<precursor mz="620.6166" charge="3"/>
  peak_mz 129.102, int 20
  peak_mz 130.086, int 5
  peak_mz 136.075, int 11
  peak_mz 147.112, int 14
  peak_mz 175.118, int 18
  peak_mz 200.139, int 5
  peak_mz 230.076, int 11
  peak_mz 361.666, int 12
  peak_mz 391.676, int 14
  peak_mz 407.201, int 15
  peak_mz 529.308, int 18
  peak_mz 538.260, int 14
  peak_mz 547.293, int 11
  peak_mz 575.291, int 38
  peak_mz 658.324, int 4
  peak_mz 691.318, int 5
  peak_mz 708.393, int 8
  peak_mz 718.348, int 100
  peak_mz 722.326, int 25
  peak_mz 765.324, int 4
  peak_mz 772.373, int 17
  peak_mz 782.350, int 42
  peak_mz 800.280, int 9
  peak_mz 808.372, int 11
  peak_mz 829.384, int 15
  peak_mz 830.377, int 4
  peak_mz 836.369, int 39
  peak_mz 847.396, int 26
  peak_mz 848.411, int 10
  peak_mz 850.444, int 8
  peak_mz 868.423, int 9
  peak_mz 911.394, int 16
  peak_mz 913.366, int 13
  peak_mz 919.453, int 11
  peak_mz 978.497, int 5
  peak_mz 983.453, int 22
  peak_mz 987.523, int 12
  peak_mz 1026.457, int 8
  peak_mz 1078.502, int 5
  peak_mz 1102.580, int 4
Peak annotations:
m/z 175.12: y1 +R
m/z 538.26: y4 +AYE
m/z 782.35: y6 +PM(ox)
m/z 391.68: y6^2+
m/z 911.39: y7 +E
m/z 407.20: b3 +SRY
m/z 575.29: b5 +PA
m/z 722.33: b6 +M(ox)
m/z 361.67: b6^2+
m/z 836.37: b7 +N
m/z 1078.50: b9 +IE
m/z 718.35: y6-CH4SO
m/z 765.32: y6-NH3
m/z 847.40: y7-CH4SO
m/z 658.32: b6-CH4SO
m/z 772.37: b7-CH4SO
m/z 547.29: a5
m/z 808.37: a7
m/z 136.08: imm(Y)
Interpretation: SRYPAM(ox)NIEPM(ox)AYER
Confidence in the match: 99%
Mods: oxidation on M6 and oxidation on M11 | Mass error: -3.3 ppm | Bond coverage: 8 of 14 | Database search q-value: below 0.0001 | From protein: NDUFB6 (MEDL_17043, A0A8S3R5L2) | Position in protein: 32-46 | Precursor neutral mass: 1858.828 Da | Order taken from the database: S1-Y3, P4-A5, P10-M11, A12-E14

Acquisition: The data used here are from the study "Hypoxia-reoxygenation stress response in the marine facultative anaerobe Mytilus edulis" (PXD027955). Sample source (organism): Mytilus edulis. Conditions of this sample: material: digestive gland mitochondria; extract: phosphoprotein enrichment; treatment: normoxic control. The proteins had been digested by trypsin. Mass spectrometer: Q Exactive.